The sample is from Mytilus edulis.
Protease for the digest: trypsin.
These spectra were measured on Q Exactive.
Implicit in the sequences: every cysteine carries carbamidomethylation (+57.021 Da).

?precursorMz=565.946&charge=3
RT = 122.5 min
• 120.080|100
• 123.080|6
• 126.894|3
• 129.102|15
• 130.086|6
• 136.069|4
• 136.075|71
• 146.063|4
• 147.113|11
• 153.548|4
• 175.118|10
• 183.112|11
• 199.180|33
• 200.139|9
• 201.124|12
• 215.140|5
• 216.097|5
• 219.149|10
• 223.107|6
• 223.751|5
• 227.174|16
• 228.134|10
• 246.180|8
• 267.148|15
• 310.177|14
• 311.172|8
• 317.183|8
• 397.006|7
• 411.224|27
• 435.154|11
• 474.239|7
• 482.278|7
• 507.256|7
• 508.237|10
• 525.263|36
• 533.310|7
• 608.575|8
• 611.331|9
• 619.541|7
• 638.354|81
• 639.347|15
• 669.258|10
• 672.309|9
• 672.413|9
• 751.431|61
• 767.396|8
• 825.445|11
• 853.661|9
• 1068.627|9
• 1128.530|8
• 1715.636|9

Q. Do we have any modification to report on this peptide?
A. Modifications to report: none.

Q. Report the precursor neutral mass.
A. With 1.00728 as the proton mass, (m/z − 1.00728) × 3 = 1694.816 Da.

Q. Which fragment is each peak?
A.
120.080 immonium F
129.102 y_1-H2O
130.086 y_1-NH3
136.075 immonium Y
147.113 y_1
199.180 internal II-CO
200.139 internal LN-CO
216.097 internal NT
227.174 internal II
228.134 internal LN
267.148 a_2
310.177 y_2
411.224 y_3
435.154 internal FDGD
507.256 y_4-H2O
508.237 y_4-NH3
525.263 y_4
638.354 y_5
669.258 b_6
751.431 y_6

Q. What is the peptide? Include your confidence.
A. {"FFDGDSYIILNTYK": 0.99}